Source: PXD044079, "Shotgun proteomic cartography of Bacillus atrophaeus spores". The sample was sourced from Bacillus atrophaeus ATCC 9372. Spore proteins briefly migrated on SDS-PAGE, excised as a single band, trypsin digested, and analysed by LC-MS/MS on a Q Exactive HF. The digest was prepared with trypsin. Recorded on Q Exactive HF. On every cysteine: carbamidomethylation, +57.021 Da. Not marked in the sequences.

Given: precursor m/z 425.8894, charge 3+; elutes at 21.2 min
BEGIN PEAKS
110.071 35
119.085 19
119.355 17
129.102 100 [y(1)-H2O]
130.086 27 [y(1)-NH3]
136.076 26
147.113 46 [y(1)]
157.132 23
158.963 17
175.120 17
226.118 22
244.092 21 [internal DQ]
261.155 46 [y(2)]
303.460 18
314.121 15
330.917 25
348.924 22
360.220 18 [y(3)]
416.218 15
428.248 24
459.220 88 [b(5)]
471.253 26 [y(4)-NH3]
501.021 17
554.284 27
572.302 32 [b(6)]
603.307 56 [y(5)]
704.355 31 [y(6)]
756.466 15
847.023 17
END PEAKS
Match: KGSGELTDQVNK
Confidence in the match: 0.99
Molecular formula: C52H90N16O21
Calculated mass: 1274.6466 Da
Matched intensity: 57%
From protein: Cystine ABC transporter (Substrate-binding lipoprotein) (BATR1942_20480, A0ABM5M4V6)
Protein positions: 232-243
Species: Bacillus atrophaeus
Residues whose order the peaks leave open: K1-E5, D8-Q9